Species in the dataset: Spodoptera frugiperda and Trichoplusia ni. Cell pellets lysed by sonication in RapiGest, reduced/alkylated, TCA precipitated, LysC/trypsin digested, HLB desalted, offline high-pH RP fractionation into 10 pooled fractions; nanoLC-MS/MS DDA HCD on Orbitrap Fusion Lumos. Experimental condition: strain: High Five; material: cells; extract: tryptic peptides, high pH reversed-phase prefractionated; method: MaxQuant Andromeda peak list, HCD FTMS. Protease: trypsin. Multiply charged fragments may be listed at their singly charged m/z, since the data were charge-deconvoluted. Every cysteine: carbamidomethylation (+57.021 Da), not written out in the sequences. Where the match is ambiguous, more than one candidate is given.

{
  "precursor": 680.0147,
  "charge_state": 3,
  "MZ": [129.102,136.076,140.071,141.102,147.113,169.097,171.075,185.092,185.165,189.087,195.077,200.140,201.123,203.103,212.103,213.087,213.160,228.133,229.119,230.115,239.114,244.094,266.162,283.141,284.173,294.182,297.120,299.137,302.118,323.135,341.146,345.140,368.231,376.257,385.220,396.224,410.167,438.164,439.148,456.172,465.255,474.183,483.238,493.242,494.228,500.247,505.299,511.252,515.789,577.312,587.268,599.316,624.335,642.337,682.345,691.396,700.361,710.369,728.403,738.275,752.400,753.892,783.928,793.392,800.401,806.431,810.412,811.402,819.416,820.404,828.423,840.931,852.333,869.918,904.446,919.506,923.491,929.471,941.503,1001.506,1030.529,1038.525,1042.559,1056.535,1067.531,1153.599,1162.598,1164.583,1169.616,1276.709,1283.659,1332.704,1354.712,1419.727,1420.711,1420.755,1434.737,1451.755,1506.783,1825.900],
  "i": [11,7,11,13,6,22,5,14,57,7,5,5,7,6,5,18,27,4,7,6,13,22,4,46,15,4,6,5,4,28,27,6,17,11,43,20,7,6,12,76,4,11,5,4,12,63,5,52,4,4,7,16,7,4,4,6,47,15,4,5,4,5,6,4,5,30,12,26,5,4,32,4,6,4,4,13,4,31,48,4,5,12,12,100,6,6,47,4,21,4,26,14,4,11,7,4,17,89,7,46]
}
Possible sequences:
1. IVSTMSSGIDQIDSVETKK (very high, 99%)
Modifications: none
Molecular formula: C85H148N22O33S
Calculated mass: 2037.0300 Da
Matched intensity: 22%
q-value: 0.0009
Measured neutral mass: 2037.022 Da
Order taken from the database: I1-V2, G8-I9, D10-Q11, S14-V15, T17-K18
Marked peaks:
  147.113 y1
  376.257 y3
  505.299 y4
  691.396 y6
  806.431 y7
  919.506 y8
  1162.598 y10
  1332.704 y12
  1419.727 y13
  710.369 y13++
  1506.783 y14
  753.892 y14++
  819.416 y15++
  869.918 y16++
  1825.900 y17
  213.160 b2
  129.102 y1-H2O
  1030.529 y9-NH3
  810.412 y15-H2O++
  904.446 y17-H2O++
  185.165 a2